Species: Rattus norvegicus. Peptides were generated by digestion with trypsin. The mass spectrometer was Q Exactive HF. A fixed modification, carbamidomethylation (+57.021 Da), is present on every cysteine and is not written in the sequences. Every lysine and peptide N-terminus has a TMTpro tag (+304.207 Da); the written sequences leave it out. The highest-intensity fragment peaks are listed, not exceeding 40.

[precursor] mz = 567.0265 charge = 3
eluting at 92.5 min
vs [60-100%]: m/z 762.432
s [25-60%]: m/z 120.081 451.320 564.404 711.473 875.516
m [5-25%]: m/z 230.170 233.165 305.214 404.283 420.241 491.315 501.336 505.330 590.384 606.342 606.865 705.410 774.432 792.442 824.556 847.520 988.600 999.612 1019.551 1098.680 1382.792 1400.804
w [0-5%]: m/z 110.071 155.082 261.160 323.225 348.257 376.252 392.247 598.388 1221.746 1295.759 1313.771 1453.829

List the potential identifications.
ATEVGLLFLK
How sure: secure

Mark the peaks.
762.43 -> b5 | 451.32 -> y1 | 875.52 -> b6 | 564.40 -> y2 | 120.08 -> imm F | 711.47 -> y3 | 606.34 -> b3 | 705.41 -> b4 | 233.17 -> int(LF-CO) | 988.60 -> b7 | 847.52 -> a6 | 305.21 -> whole tag | 824.56 -> y4 | 376.25 -> b1 | 261.16 -> int(LF) | 348.26 -> a1

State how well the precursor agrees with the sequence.
The computed m/z is 567.0265; the error is therefore 0.0 ppm.

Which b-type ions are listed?
b1, b3, b4, b5, b6 and b7.

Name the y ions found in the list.
y1, y2, y3 and y4.

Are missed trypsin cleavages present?
No, none.